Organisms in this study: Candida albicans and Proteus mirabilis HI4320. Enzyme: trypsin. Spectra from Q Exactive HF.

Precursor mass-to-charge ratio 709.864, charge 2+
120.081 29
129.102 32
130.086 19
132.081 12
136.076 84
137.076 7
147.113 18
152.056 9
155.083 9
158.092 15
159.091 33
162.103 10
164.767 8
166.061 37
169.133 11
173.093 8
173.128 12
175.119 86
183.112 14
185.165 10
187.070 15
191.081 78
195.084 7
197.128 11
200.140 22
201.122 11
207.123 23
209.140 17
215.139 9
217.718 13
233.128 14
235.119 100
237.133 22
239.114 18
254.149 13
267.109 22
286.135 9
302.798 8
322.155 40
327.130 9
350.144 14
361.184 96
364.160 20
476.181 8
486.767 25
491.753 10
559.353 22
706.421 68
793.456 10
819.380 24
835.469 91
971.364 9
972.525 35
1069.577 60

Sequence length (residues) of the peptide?
A total of 11 residues.

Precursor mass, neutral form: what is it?
The m/z less the proton mass (1.00728), all multiplied by 2, is 1417.713 Da.

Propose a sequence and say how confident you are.
YWPHEFTVIAR
Estimated confidence: almost certain

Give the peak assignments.
175.12 (y1), 559.35 (y5), 706.42 (y6), 835.47 (y7), 972.53 (y8), 486.77 (y8²⁺), 1069.58 (y9), 350.14 (b2), 158.09 (y1-NH3), 322.16 (a2), 173.13 (int TV-CO), 183.11 (int TV-H2O), 201.12 (int TV), 207.12 (int PH-CO), 235.12 (int PH), 239.11 (int HE-CO), 267.11 (int HE), 364.16 (int PHE), 120.08 (immonium F), 136.08 (immonium Y), 159.09 (immonium W)

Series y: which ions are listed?
y1, y5, y6, y7, y8 and y9.

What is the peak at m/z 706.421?
Peak m/z 706.421 -> y6: the last 6 residues (FTVIAR), charge 1+.

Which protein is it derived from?
Putative glucose-6-phosphate 1-epimerase (PMI1505, B4EXT8, Proteus mirabilis), residues 127 to 137.